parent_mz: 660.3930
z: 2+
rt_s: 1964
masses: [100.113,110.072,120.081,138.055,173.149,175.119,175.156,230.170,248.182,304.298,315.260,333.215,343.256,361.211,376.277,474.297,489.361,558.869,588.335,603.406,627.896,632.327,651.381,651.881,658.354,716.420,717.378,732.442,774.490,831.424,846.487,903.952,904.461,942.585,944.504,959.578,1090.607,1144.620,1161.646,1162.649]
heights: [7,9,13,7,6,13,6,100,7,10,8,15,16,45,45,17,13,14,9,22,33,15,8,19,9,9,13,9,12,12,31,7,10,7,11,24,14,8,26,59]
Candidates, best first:
- [TMT6plex]-MINENLK[TMT6plex]	0.99
Matched intensity: 55% | Bond coverage: 6 of 6 | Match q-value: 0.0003 | Source protein: Aldehyde dehydrogenase, dimeric NADP-preferring (Aldh3a1, P11883) | Order not fixed by the main ion series: none
Assignments:
ion	m/z
y1	376.277
y2	489.361
y3	603.406
y4	732.442
y5	846.487
y6	959.578
b1	361.211
b2	474.297
b3	588.335
b4	717.378
b5	831.424
b6	944.504
a1	333.215
parent-H2O++	651.381
parent-NH3++	651.881
tag ion	230.170

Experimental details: Sample organism: Rattus norvegicus. Recorded for this sample: material: adenohypophysis; multiplexed conditions: negative control and GnRH (gonadorelin) treated. Proteolytic enzyme: trypsin. Fragmentation by HCD; spectra measured on Q Exactive HF.